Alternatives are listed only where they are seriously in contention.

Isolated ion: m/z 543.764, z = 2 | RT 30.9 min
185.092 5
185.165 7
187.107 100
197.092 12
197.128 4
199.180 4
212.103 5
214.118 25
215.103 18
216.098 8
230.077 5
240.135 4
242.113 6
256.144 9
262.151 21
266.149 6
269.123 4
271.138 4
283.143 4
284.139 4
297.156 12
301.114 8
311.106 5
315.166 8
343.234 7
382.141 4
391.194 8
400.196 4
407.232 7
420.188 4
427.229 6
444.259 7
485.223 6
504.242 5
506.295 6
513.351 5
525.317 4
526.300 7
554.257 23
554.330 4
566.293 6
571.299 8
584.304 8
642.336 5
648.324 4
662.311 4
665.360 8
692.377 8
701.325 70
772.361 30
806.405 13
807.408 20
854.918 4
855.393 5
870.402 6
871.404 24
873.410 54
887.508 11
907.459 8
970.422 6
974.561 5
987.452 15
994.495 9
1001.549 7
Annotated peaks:
262.151 y2 +SR
391.194 y3 +E
554.257 y4 +Y
701.325 y5 +F
772.361 y6 +A
873.410 y7 +T
987.452 y8 +N
214.118 b2 +VN
315.166 b3 +T
855.393 y7-H2O
970.422 y8-NH3
485.223 y8-H2O 2+
197.092 b2-NH3
297.156 b3-H2O
216.098 int(NT)
Rank 1: VNTAFYESR (prob. 99%)
Modified residues: none; Molecular formula: C48H71N13O16; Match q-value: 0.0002; Observed mass: 1085.513 Da; Order not fixed by the main ion series: S8-R9

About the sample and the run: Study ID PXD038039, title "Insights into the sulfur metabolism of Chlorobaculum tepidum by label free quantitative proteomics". Sample: Chlorobaculum tepidum TLS. The peptides result from digestion with trypsin. The method of fragmentation was HCD.